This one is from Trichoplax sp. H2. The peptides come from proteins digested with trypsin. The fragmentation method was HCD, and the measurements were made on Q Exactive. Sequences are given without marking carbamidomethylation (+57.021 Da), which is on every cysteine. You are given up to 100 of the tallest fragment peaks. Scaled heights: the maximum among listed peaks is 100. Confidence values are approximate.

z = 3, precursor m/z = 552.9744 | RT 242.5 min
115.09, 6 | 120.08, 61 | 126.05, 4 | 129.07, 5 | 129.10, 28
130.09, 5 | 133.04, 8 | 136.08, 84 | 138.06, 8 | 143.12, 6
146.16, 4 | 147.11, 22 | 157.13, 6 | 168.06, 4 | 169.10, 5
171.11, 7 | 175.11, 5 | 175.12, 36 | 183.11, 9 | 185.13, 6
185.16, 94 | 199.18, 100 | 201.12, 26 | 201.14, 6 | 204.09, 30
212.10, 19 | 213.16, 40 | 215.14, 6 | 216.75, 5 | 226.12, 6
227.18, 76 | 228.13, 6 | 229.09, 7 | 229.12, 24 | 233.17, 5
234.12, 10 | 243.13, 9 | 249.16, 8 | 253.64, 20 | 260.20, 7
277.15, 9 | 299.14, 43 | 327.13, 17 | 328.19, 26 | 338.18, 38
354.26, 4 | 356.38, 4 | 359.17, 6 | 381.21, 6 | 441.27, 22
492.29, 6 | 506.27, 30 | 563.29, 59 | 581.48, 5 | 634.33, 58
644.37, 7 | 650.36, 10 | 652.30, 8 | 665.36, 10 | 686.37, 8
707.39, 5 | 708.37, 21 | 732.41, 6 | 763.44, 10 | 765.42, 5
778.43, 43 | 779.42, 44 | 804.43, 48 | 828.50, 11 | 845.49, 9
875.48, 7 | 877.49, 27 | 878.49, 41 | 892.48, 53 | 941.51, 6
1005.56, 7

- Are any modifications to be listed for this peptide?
  No modification to report.

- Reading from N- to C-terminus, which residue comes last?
  Arginine (R).

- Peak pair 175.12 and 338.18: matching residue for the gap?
  That is a gap of 163.06, so it matches tyrosine (Y) (residue mass 163.06).

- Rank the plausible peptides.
  LDVLINNAGLAGPAYR
Est. probability: 0.99

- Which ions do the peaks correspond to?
  136.08 imm. Y
175.12 y1
201.12 a2
226.12 internal AGP
229.12 b2
253.64 y4^2
328.19 b3
338.18 y2
441.27 b4
506.27 y4
563.29 y5
634.33 y6
665.36 y13^2
765.42 b7-17
804.43 y8
875.48 y9
892.48 b9-18

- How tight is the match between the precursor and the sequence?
  Theory gives m/z 552.9738; the error is then +1.1 ppm.

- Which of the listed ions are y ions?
  y1, y2, y4, y5, y6, y8, y9 and y13.